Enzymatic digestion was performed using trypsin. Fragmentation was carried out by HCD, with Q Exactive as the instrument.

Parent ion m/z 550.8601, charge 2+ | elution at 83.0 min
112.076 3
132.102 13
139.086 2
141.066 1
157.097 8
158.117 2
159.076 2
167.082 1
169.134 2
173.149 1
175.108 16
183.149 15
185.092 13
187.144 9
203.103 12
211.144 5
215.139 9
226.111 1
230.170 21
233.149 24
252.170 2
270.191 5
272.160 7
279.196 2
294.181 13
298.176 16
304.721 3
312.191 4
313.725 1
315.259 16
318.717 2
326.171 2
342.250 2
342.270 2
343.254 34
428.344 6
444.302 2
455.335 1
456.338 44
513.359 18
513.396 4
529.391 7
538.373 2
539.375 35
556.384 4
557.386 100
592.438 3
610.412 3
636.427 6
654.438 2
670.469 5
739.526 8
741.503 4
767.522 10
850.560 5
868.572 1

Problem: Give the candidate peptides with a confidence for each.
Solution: (+229.16)-LLTPITTL
Posterior probability: 99%
Other candidates: none

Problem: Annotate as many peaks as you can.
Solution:
- b3, 557.386
- b2, 456.338
- b3-H2O, 539.375
- b1, 343.254
- y2, 233.149
- whole tag, 230.170
- a1, 315.259
- internal TT-CO, 175.108
- internal PI-CO, 183.149
- y1, 132.102
- internal LTP-H2O, 294.181
- internal TT-H2O, 185.092
- internal TT, 203.103
- b5, 767.522
- y2-H2O, 215.139
- a5, 739.526
- a3, 529.391
- a2, 428.344
- b4-H2O, 636.427
- internal PI, 211.144
- b6-H2O, 850.560
- internal LTP, 312.191
- b4, 654.438
- b6, 868.572

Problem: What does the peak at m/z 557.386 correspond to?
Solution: The ion b3 gives the peak at m/z 557.386; it corresponds to the first 3 residues (LLT), charge 1+.

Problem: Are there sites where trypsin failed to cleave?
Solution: No.